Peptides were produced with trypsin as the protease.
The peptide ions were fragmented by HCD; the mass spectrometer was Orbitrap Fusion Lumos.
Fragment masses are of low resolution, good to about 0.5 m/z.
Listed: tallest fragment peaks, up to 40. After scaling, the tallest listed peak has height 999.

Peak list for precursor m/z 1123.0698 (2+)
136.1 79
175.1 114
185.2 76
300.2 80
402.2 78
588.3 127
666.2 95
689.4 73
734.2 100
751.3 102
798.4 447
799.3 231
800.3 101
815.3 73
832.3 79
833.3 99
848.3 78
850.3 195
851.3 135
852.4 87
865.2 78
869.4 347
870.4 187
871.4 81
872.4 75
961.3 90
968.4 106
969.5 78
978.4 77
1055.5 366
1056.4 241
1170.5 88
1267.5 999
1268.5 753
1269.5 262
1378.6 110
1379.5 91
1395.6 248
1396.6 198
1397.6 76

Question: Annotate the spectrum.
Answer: 175.1 -> y1 +R; 402.2 -> y3 +NL; 588.3 -> y4 +W; 798.4 -> y6 +PI; 869.4 -> y7 +A; 968.4 -> y8 +V; 1055.5 -> y9 +S; 1170.5 -> y10 +D; 1267.5 -> y11 +P; 1395.6 -> y12 +Q; 185.2 -> b2 +AI; 300.2 -> b3 +D; 751.3 -> b7; 850.3 -> b8 +V; 978.4 -> b9 +Q; 1378.6 -> y12-17; 689.4 -> y12-18(2+); 734.2 -> b7-17; 832.3 -> b8-18; 833.3 -> b8-17; 961.3 -> b9-17; 136.1 -> Imm-Y; 799.3 -> y6 M+1; 851.3 -> b8 M+1; 870.4 -> y7 M+1; 969.5 -> y8 M+1; 1056.4 -> y9 M+1; 1268.5 -> y11 M+1; 1379.5 -> y12-17 M+1; 1396.6 -> y12 M+1

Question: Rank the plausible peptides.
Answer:
1. AIDSSYNVQPDSVAPIWNLR | high, 99%

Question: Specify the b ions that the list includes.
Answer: b2, b3, b7, b8 and b9.

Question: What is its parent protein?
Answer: Sulfite oxidase (A0A913X2I7), residues 522 to 541.

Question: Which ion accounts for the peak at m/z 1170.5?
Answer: The peak at m/z 1170.5 comes from y10, that is, the last 10 residues (DSVAPIWNLR), charge 1+.